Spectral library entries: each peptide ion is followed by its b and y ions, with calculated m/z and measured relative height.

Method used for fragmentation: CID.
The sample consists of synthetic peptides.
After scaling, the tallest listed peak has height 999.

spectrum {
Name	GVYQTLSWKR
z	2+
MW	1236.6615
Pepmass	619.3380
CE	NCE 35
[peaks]
[175.119, 15] y1
[303.214, 38] y2
[320.160, 31] b3
[345.208, 4] y5 2+
[395.732, 11] y6 2+
[448.219, 15] b4
[459.761, 63] y7 2+
[489.293, 128] y3
[532.282, 115] b9 2+
[541.293, 514] y8 2+
[549.267, 32] b5
[576.325, 326] y4
[590.827, 999] y9 2+
[662.351, 25] b6
[689.409, 234] y5
[749.383, 23] b7
[790.457, 455] y6
[918.516, 175] y7
[935.462, 19] b8
[1063.557, 36] b9
[1081.579, 102] y8
[1180.647, 4] y9
}

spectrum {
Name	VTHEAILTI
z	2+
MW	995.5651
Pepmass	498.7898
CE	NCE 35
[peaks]
[201.123, 14] b2
[233.150, 644] y2
[234.116, 47] b4 2+
[326.177, 11] b6 2+
[338.182, 27] b3
[346.234, 276] y3
[382.719, 40] b7 2+
[398.732, 95] y7 2+
[433.243, 589] b8 2+
[449.256, 38] y8 2+
[459.318, 105] y4
[467.225, 177] b4
[530.355, 8] y5
[538.262, 66] b5
[651.346, 476] b6
[659.397, 8] y6
[764.430, 999] b7
[796.456, 16] y7
[865.478, 537] b8
[897.504, 6] y8
}

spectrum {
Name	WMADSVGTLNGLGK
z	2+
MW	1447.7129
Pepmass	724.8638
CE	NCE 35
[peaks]
[204.134, 8] y2
[317.218, 15] y3
[318.127, 155] b2
[374.240, 71] y4
[389.164, 86] b3
[473.272, 4] y10 2+
[488.283, 169] y5
[504.191, 144] b4
[566.304, 9] y12 2+
[591.223, 67] b5
[601.367, 130] y6
[631.824, 14] y13 2+
[690.292, 209] b6
[702.414, 171] y7
[747.313, 31] b7
[759.436, 999] y8
[848.361, 34] b8
[858.504, 225] y9
[945.536, 291] y10
[961.445, 56] b9
[1060.563, 263] y11
[1075.488, 44] b10
[1131.600, 892] y12
[1132.509, 291] b11
[1245.593, 91] b12
[1262.641, 31] y13
[1302.615, 16] b13
}

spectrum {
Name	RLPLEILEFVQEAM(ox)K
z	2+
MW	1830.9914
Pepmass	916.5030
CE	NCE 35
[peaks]
[270.192, 44] b2
[294.148, 97] y2
[365.185, 146] y3
[367.245, 21] b3
[418.274, 8] b7 2+
[434.715, 4] y7 2+
[480.329, 87] b4
[494.228, 124] y4
[556.329, 144] b9 2+
[605.863, 118] b10 2+
[609.372, 397] b5
[612.321, 15] y10 2+
[622.286, 160] y5
[669.893, 90] b11 2+
[676.842, 20] y11 2+
[721.355, 191] y6
[722.456, 424] b6
[733.384, 23] y12 2+
[734.414, 214] b12 2+
[769.932, 201] b13 2+
[781.910, 115] y13 2+
[835.540, 447] b7
[838.452, 31] y14 2+
[843.450, 69] b14 2+
[868.423, 379] y7
[964.583, 755] b8
[997.466, 180] y8
[1110.550, 166] y9
[1111.651, 562] b9
[1210.719, 999] b10
[1223.634, 176] y10
[1338.778, 508] b11
[1352.677, 52] y11
[1465.761, 7] y12
[1467.821, 699] b12
[1538.858, 533] b13
[1562.813, 91] y13
[1675.898, 38] y14
[1685.893, 76] b14
}

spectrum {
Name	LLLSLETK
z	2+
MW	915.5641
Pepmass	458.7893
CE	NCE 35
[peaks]
[147.113, 2] y1
[227.175, 332] b2
[248.160, 23] y2
[340.259, 55] b3
[345.705, 21] y6 2+
[377.203, 16] y3
[402.247, 5] y7 2+
[427.292, 15] b4
[490.287, 32] y4
[540.376, 7] b5
[577.319, 190] y5
[669.418, 16] b6
[690.403, 999] y6
[770.466, 5] b7
[803.487, 35] y7
}

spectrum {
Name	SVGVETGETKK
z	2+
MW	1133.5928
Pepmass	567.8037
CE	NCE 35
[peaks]
[187.108, 85] b2
[244.129, 220] b3
[275.208, 20] y2
[332.187, 7] y6 2+
[343.198, 62] b4
[376.255, 82] y3
[396.709, 19] y7 2+
[446.243, 24] y8 2+
[472.240, 61] b5
[474.753, 999] y9 2+
[494.751, 30] b10 2+
[505.298, 82] y4
[524.288, 96] y10 2+
[562.320, 122] y5
[573.288, 7] b6
[630.309, 34] b7
[663.367, 284] y6
[759.352, 43] b8
[792.410, 649] y7
[860.400, 24] b9
[891.478, 46] y8
[948.500, 584] y9
[988.495, 60] b10
[1047.568, 1] y10
}

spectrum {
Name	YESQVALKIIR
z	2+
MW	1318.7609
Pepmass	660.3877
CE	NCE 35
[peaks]
[288.203, 74] y2
[293.113, 160] b2
[321.737, 1] y5 2+
[357.255, 22] y6 2+
[380.145, 48] b3
[401.287, 211] y3
[406.789, 39] y7 2+
[460.248, 22] b8 2+
[470.819, 40] y8 2+
[508.204, 56] b4
[514.335, 999] y9 2+
[529.382, 289] y4
[573.332, 14] b10 2+
[578.856, 125] y10 2+
[607.272, 100] b5
[642.466, 677] y5
[678.309, 38] b6
[713.503, 630] y6
[791.393, 63] b7
[812.572, 340] y7
[919.488, 18] b8
[940.630, 85] y8
[1027.662, 235] y9
[1032.572, 66] b9
[1145.656, 76] b10
[1156.705, 7] y10
}

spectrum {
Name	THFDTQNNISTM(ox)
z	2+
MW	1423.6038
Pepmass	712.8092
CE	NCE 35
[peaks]
[239.114, 17] b2
[267.101, 126] y2
[354.133, 304] y3
[386.182, 17] b3
[467.217, 74] y4
[479.704, 12] b8 2+
[501.209, 36] b4
[536.246, 37] b9 2+
[579.762, 8] b10 2+
[581.260, 55] y5
[602.257, 33] b5
[630.286, 49] b11 2+
[662.285, 7] y11 2+
[695.303, 464] y6
[730.315, 81] b6
[823.361, 26] y7
[844.358, 84] b7
[924.409, 31] y8
[958.401, 132] b8
[1039.436, 6] y9
[1071.485, 999] b9
[1158.517, 166] b10
[1186.505, 12] y10
[1259.565, 97] b11
}

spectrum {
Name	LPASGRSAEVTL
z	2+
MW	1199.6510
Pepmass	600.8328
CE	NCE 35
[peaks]
[211.144, 56] b2
[233.150, 315] y2
[282.181, 42] b3
[332.218, 47] y3
[335.188, 1] b7 2+
[369.213, 28] b4
[370.706, 14] b8 2+
[388.219, 9] y7 2+
[426.235, 11] b5
[435.227, 106] b9 2+
[461.261, 44] y4
[484.762, 322] b10 2+
[495.764, 26] y10 2+
[532.298, 9] y5
[535.285, 907] b11 2+
[544.291, 999] y11 2+
[582.336, 152] b6
[619.330, 6] y6
[669.368, 18] b7
[740.405, 90] b8
[775.431, 16] y7
[832.452, 95] y8
[869.448, 253] b9
[919.484, 143] y9
[968.516, 728] b10
[990.521, 226] y10
[1069.564, 56] b11
[1087.574, 50] y11
}

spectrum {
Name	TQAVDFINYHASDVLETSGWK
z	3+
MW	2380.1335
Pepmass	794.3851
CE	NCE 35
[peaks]
[230.114, 24] b2
[239.126, 1] y4 2+
[301.151, 44] b3
[333.192, 4] y2
[354.172, 4] y6 2+
[390.214, 5] y3
[400.219, 16] b4
[410.714, 7] y7 2+
[460.248, 10] y8 2+
[477.246, 6] y4
[515.246, 19] b5
[561.277, 10] y10 2+
[578.293, 8] y5
[595.285, 5] b10 2+
[596.796, 2] y11 2+
[662.314, 11] b6
[665.325, 40] y12 2+
[674.320, 19] b12 2+
[707.336, 30] y6
[731.833, 19] b13 2+
[746.857, 17] y13 2+
[775.398, 57] b7
[781.368, 24] b14 2+
[803.878, 44] y14 2+
[820.420, 22] y7
[860.420, 79] y15 2+
[889.441, 6] b8
[902.431, 14] b16 2+
[919.488, 21] y8
[933.955, 126] y16 2+
[952.955, 12] b17 2+
[991.468, 345] y17 2+
[996.471, 14] b18 2+
[1034.515, 27] y9
[1041.002, 250] y18 2+
[1052.505, 9] b9
[1076.521, 999] y19 2+
[1118.021, 18] b20 2+
[1121.547, 17] y10
[1140.550, 9] y20 2+
[1189.564, 2] b10
[1192.584, 23] y11
[1260.601, 4] b11
[1329.643, 19] y12
[1492.707, 4] y13
[1606.750, 3] y14
}

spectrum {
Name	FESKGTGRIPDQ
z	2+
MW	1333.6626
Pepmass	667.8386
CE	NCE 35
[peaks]
[262.103, 26] y2
[277.118, 80] b2
[343.185, 3] y6 2+
[354.172, 1] b7 2+
[359.156, 211] y3
[364.150, 54] b3
[422.220, 5] y8 2+
[432.222, 8] b8 2+
[472.240, 51] y4
[486.267, 126] y9 2+
[488.764, 21] b9 2+
[492.245, 41] b4
[529.783, 748] y10 2+
[537.291, 19] b10 2+
[549.267, 40] b5
[594.804, 999] b11 2+
[628.341, 67] y5
[650.314, 188] b6
[685.363, 146] y6
[707.336, 5] b7
[786.410, 127] y7
[843.432, 775] y8
[863.437, 62] b8
[971.527, 44] y9
[976.521, 294] b9
[1058.559, 85] y10
[1073.574, 4] b10
[1187.601, 7] y11
[1188.601, 46] b11
}